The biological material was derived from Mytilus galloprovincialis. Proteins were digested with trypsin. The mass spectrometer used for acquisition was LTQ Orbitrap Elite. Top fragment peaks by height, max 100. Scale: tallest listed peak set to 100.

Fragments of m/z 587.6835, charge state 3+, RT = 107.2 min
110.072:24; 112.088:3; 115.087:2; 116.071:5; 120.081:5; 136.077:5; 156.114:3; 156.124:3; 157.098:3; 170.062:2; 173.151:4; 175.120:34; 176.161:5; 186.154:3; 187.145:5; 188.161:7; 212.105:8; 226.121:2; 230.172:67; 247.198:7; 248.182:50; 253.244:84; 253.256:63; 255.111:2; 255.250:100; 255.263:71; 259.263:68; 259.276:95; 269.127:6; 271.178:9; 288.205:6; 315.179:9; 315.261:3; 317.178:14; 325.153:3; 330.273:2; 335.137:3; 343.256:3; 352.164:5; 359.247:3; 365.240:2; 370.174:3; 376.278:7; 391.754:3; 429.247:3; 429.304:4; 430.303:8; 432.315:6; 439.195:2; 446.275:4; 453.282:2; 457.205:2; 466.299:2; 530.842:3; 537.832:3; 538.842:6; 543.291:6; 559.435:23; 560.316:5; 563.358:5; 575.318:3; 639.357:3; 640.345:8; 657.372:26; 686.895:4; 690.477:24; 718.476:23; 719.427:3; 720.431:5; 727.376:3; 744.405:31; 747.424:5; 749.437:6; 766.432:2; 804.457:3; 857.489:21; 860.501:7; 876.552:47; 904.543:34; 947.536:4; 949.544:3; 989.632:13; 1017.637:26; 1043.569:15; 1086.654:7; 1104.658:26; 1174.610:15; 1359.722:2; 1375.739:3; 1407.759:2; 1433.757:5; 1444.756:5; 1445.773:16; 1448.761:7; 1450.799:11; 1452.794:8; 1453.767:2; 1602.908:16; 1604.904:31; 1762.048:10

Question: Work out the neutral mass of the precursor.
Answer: It is 1760.029 Da, since (m/z − 1.00728) × 3 gives that value.

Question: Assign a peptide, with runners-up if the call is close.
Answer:
- (tmt)-K(tmt)MWLSPNGTIR (99%)

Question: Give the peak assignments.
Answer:
175.120 → y(1)
288.205 → y(2)
446.275 → y(4)
560.316 → y(5)
657.372 → y(6)
744.405 → y(7)
857.489 → y(8)
429.247 → y(8)++
1043.569 → y(9)
1174.610 → y(10)
718.476 → b(2)
1017.637 → b(4)
686.895 → b(8)++
271.178 → y(2)-NH3
543.291 → y(5)-NH3
639.357 → y(6)-H2O
640.345 → y(6)-NH3
727.376 → y(7)-NH3
1086.654 → b(5)-H2O
559.435 → a(1)
690.477 → a(2)
876.552 → a(3)
269.127 → internal PNG
370.174 → internal PNGT
112.088 → imm R-NH3
230.172 → intact tag

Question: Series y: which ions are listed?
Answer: y1, y2, y4, y5, y6, y7, y8, y9 and y10.

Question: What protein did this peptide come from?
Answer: Isocitrate dehydrogenase [NADP] (I1VYX6), residues 128 to 138; number of other genes with the same peptide: 3.

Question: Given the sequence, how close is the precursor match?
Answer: +6.5 ppm, based on a calculated m/z of 587.6797.